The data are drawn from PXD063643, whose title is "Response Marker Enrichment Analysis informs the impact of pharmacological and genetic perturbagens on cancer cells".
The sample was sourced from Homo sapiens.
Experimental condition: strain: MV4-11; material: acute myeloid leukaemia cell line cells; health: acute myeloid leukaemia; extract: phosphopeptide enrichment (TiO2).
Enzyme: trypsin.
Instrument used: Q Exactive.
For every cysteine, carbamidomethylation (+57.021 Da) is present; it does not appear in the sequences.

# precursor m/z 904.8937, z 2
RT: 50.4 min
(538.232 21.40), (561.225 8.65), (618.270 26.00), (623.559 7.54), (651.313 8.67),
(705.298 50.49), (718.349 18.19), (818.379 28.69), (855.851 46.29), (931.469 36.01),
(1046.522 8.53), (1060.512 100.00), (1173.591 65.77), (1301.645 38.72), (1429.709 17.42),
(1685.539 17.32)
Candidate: DS[+79.9663]PQQLELLSGPCER
Est. probability: 0.99
Alternative assignments: none in contention
PTMs: phosphorylation on S2 | Formula: C71H118N21O30PS | Theoretical neutral mass: 1807.7812 Da | Mass error: -4.6 ppm | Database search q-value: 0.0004 | Protein match: Interferon alpha/beta receptor 2 (IFNAR2, P48551) | Residues whose order the peaks leave open: D1-P3, G11-R15
Fragment assignments: 538.232 = b5-H3PO4, 618.270 = y5, 651.313 = b6-H3PO4, 705.298 = y6, 818.379 = y7, 931.469 = y8, 1060.512 = y9, 1173.591 = y10, 1301.645 = y11, 1429.709 = y12